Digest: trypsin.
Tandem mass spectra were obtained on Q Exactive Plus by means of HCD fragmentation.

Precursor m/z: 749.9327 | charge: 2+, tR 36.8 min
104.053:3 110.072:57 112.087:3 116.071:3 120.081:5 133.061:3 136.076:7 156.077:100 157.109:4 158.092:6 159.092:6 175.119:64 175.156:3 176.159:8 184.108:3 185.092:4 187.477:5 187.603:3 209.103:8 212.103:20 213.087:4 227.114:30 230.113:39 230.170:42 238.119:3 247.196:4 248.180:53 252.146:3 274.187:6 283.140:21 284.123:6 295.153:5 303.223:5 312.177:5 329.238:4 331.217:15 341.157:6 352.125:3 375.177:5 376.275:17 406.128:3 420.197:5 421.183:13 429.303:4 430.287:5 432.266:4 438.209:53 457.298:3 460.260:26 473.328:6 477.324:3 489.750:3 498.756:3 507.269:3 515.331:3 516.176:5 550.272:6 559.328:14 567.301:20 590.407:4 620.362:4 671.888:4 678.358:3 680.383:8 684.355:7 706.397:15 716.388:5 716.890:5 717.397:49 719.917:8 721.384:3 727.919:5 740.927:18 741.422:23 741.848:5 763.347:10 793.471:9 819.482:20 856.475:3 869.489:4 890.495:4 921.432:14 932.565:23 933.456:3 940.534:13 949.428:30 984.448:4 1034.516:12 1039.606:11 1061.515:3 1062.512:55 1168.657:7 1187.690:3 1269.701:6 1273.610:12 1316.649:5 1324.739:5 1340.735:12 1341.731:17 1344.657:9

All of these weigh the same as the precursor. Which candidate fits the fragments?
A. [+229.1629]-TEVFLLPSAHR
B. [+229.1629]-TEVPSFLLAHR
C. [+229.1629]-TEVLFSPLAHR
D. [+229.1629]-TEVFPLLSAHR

A, sequence [+229.1629]-TEVFLLPSAHR.

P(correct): 99%
Peak annotations: y1 at 175.12, y2 at 312.18, y5 at 567.30, y6 at 680.38, y7 at 793.47, y8 at 940.53, y9 at 1039.61, y10 at 1168.66, b1 at 331.22, b2 at 460.26, b3 at 559.33, b4 at 706.40, b5 at 819.48, b6 at 932.57, b9 at 1187.69, b10 at 1324.74, y1-18 at 157.11, y1-17 at 158.09, y2-17 at 295.15, y5-17 at 550.27, a1 at 303.22, a2 at 432.27, prec-18(2+) at 740.93, prec-17(2+) at 741.42, immonium H at 110.07, immonium R-17 at 112.09, immonium F at 120.08, cleaved tag at 230.17